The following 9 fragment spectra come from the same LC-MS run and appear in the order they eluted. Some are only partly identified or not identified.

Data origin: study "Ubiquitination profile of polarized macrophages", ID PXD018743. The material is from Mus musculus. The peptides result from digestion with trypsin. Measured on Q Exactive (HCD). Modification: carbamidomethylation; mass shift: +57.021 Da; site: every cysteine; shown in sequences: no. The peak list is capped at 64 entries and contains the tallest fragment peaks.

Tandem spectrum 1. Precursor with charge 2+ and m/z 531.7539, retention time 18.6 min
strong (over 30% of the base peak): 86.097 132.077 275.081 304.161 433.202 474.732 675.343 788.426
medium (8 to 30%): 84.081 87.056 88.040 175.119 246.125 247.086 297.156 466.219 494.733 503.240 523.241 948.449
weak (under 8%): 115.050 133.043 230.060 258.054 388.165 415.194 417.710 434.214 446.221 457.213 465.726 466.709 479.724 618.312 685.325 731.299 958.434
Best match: NCLK(gg)EER
Reliability: very high, 99%
Alternatives: none
Precursor mass error: +0.8 ppm
Share of listed intensity explained: 72%
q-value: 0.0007
Protein's organism: Mus musculus
Labelled peaks:
86.097  immonium L/I
87.056  a1+
133.043  immonium C(cam)
175.119  y1+
247.086  a2+
258.054  b2-NH3+
275.081  b2+
304.161  y2+
388.165  b3+
415.194  y3-H2O+
433.202  y3+
465.726  y6-H2O++
466.219  y6-NH3++
474.732  y6++
523.241  parent-NH3++
675.343  y4+
788.426  y5+
948.449  y6+

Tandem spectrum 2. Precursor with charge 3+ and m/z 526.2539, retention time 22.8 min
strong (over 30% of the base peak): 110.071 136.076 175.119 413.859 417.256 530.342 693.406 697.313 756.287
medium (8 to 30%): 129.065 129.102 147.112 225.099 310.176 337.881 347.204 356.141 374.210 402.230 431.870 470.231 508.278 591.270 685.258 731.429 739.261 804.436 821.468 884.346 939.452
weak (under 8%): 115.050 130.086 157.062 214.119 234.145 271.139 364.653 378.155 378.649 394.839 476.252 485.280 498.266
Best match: NSSHSDGAQYIK(gg)R
Reliability: very high, 99%
Alternatives: none
Precursor mass error: +0.6 ppm
Share of listed intensity explained: 64%
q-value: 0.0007
Protein's organism: Mus musculus
Labelled peaks:
110.071  immonium H
129.065  GA internal
136.076  immonium Y
175.119  y1+
225.099  SH internal
347.204  y4++
378.649  b8++
417.256  y2+
476.252  AQYI internal
530.342  y3+
685.258  b7+
693.406  y4+
739.261  b8-NH3+
756.287  b8+
804.436  y5-NH3+
821.468  y5+
884.346  b9+

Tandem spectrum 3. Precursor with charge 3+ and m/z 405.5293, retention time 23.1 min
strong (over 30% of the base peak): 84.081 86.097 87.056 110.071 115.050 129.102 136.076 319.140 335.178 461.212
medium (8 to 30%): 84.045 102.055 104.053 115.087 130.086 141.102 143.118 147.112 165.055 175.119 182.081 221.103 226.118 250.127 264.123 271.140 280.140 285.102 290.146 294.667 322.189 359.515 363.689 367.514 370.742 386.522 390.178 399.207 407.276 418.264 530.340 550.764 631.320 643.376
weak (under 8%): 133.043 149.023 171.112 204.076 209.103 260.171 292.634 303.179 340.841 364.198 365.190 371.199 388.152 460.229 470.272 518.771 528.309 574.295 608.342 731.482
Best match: M(ox)HGK(gg)GLAAHY
Reliability: very high, 99%
Alternatives: none
Precursor mass error: -0.1 ppm
Share of listed intensity explained: 35%
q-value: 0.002
Protein's organism: Mus musculus
Labelled peaks:
86.097  immonium L/I
104.053  immonium M
110.071  immonium H
136.076  immonium Y
182.081  y1+
221.103  b2-CH4SO+
280.140  AAH internal
285.102  b2+
292.634  b4++
319.140  y2+
390.178  y3+
461.212  y4+
470.272  GK(gg)GL internal
574.295  y5+
631.320  y6+

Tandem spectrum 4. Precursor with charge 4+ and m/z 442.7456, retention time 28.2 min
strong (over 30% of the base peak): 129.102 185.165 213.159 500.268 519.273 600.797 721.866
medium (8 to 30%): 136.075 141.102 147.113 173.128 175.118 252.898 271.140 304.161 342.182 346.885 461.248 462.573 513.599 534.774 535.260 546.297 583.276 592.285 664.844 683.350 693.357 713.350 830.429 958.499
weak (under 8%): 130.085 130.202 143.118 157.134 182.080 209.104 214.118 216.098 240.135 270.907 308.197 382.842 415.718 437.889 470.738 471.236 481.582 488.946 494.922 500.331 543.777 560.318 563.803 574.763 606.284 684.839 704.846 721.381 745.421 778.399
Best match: LVIK(gg)NQQFHK(gg)ER
Reliability: high, 90%
Alternatives: none
Precursor mass error: -0.4 ppm
Share of listed intensity explained: 54%
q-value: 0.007
Protein's organism: Mus musculus
Labelled peaks:
175.118  y1+
185.165  a2+
213.159  b2+
304.161  y2+
342.182  y4++
415.718  y5++
470.738  y6-H2O++
471.236  y6-NH3++
481.582  y9+++
488.946  b10+++
519.273  y10+++
534.774  y7-H2O++
535.260  y7-NH3++
543.777  y7++
546.297  y3+
592.285  y8-NH3++
600.797  y8++
683.350  y4+
713.350  y9-NH3++
721.866  y9++
778.399  y10++
830.429  y5+
958.499  y6+

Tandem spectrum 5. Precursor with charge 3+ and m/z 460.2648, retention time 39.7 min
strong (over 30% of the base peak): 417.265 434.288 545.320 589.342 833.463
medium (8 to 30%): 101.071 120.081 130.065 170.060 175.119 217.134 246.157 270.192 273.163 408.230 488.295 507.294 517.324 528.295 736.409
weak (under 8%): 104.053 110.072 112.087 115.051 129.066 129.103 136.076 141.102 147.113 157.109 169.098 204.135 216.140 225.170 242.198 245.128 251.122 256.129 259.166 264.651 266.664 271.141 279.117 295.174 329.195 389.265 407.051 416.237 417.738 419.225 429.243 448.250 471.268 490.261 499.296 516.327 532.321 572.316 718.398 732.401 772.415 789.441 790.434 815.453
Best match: RIFQPFTK(gg)AR with an M+1 precursor
Reliability: very high, 99%
Alternatives: none
Share of listed intensity explained: 73%
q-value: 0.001
Labelled peaks:
101.071  immonium Q
112.087  immonium R-NH3
120.081  immonium F
157.109  y1-H2O+
175.119  y1+
217.134  PF-CO internal
242.198  a2+
245.128  PF internal
246.157  y2+
264.651  b4-NH3++
270.192  b2+
273.163  b4++
295.174  y4++
389.265  a3+
408.230  y6-H2O++
417.265  b3+
471.268  y3-NH3+
488.295  y3+
517.324  a4+
528.295  b4-NH3+
545.320  b4+
572.316  y4-NH3+
589.342  y4+
718.398  y5-H2O+
736.409  y5+
772.415  b6-NH3+
789.441  b6+
815.453  y6-H2O+
833.463  y6+

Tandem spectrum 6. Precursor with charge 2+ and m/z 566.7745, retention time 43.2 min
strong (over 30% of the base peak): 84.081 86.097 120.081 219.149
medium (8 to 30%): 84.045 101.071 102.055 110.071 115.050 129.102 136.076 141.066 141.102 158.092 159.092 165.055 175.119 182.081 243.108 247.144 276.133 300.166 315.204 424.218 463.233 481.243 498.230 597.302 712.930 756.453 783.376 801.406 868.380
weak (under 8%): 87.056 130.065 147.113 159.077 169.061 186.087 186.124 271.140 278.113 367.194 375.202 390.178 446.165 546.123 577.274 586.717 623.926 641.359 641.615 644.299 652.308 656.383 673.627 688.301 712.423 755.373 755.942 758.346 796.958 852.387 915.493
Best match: VFQNYGK(gg)Y
Reliability: high, 90%
Alternatives: none
Precursor mass error: -0.4 ppm
Share of listed intensity explained: 42%
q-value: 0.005
Protein's organism: Mus musculus
Labelled peaks:
84.045  immonium Q-NH3
87.056  immonium N
101.071  immonium Q
120.081  immonium F
136.076  immonium Y
182.081  y1+
219.149  a2+
247.144  b2+
375.202  b3+
390.178  FQN internal
424.218  y2+
463.233  y3-H2O+
481.243  y3+
577.274  NYGK(gg) internal
644.299  y4+
652.308  b5+
758.346  y5+

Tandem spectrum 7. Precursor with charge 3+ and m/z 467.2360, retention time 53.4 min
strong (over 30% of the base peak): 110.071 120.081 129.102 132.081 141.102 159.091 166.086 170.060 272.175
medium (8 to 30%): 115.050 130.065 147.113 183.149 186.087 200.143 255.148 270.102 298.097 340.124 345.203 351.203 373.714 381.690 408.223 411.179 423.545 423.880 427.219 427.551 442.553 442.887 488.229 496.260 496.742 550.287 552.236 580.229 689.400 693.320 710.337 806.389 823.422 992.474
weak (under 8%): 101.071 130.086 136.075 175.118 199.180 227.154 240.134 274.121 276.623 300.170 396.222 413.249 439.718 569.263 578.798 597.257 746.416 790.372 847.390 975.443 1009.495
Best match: WLCHPLGQK(gg)F
Reliability: moderate, 70%
Alternatives: none
Labelled peaks:
101.071  immonium Q
110.071  immonium H
120.081  immonium F
159.091  immonium W
166.086  y1+
272.175  a2+
300.170  b2+
396.222  PLGQ internal
408.223  y2+
411.179  LCH internal
488.229  b8-NH3++
496.742  b8++
569.263  a4+
597.257  b4+
975.443  b8-NH3+
992.474  b8+

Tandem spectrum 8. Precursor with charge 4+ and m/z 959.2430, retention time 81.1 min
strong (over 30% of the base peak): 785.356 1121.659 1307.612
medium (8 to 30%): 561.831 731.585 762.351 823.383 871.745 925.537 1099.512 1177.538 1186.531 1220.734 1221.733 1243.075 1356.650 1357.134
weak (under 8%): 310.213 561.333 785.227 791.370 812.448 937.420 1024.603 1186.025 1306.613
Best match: CAPQK(gg)HTPPDVEREPPDQSSIQVPVLLLEYFK with an M+2 precursor
Reliability: low, 45%
Alternatives: CAPQK(gg)HTPPDVEREPPDQ(deam)SSIQVPVLLLEYFK with an M+1 precursor, very low, 10%
Deamidation and a 13C precursor both add about 1 Da.
Labelled peaks, taking the likeliest candidate:
310.213  PVL internal
561.333  y9++
561.831  y9++ M+1
812.448  y6+
925.537  y7+
937.420  b7+
1024.603  y8+
1121.659  y9+
1177.538  b20-NH3++
1186.025  b20++
1186.531  b20++ M+1
1220.734  y10+
1221.733  y10+ M+1
1306.613  b22++

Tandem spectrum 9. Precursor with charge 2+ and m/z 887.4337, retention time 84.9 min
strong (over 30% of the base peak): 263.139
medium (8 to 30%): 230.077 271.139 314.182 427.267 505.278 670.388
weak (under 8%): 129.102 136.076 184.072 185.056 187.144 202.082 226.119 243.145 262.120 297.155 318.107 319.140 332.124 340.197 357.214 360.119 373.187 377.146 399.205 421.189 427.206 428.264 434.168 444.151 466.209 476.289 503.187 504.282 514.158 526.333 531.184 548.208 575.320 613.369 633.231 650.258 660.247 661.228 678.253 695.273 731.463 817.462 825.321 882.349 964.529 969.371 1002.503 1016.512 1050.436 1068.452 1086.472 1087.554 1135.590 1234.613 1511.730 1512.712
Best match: NDFGNFFGSVIAK(gg)PF
Reliability: very high, 99%
Alternatives: none
Precursor mass error: +0.4 ppm
Share of listed intensity explained: 72%
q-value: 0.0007
Protein's organism: Mus musculus
Labelled peaks:
202.082  a2+
230.077  b2+
262.120  NF internal
263.139  y2+
314.182  AK(gg) internal
319.140  FGN internal
340.197  K(gg)P internal
357.214  GSVI internal
360.119  b3-NH3+
377.146  b3+
427.267  IAK(gg) internal
434.168  b4+
466.209  FGNF internal
505.278  y3+
526.333  VIAK(gg) internal
531.184  b5-NH3+
548.208  b5+
678.253  b6-NH3+
695.273  b6+
825.321  b7-NH3+
882.349  b8-NH3+
969.371  b9-NH3+
1068.452  b10-NH3+
1511.730  b13+